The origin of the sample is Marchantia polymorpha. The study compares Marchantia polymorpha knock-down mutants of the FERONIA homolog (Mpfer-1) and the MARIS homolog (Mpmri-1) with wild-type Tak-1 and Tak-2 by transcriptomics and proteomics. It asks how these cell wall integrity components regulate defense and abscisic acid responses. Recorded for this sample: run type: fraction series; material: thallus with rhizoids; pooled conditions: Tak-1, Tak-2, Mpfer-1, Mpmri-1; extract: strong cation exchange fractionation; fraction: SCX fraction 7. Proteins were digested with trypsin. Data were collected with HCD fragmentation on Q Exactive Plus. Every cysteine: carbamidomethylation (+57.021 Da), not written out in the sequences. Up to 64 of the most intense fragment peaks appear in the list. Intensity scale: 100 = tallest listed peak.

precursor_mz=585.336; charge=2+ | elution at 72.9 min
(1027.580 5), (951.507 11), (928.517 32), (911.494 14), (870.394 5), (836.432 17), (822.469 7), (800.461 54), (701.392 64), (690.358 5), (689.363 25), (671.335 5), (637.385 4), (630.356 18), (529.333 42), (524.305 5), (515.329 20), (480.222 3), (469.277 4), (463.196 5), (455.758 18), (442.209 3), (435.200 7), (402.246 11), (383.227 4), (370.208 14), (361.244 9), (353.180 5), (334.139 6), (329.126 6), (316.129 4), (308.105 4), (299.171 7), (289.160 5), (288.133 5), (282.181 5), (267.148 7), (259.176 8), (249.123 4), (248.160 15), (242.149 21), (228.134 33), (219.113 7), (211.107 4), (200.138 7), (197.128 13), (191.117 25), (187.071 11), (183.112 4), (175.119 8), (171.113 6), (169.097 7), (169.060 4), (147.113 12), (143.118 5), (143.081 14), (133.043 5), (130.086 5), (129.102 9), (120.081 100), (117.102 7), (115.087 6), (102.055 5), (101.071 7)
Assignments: 175.119 y1, 289.160 y2, 402.246 y3, 515.329 y4, 630.356 y5, 701.392 y6, 800.461 y7, 928.517 y8, 1027.580 y9, 143.081 b2, 242.149 b3, 370.208 b4, 469.277 b5, 911.494 y8-17, 455.758 y8-18^2+, 353.180 b4-17, 115.087 a2, 299.171 internal AVQ, 101.071 Q immonium
Candidates, best first:
1. AAVQVADILNR, firm
Modifications: none
Molecular formula: C50H88N16O16
Share of listed intensity explained: 40%
Backbone bonds with an ion: 9 of 10
Protein: SM/Sec1-family protein (Mp_4g15500, A0AAF6BA78)
Position in protein: 198-208
Species: Marchantia polymorpha
Precursor neutral mass: 1168.657 Da
Likely also present: EGFFCPAITK [z=2] - 147.113 y1, 187.071 b2, 248.160 y2, 334.139 b3, 361.244 y3, 529.333 y5, 689.363 y6, 836.432 y7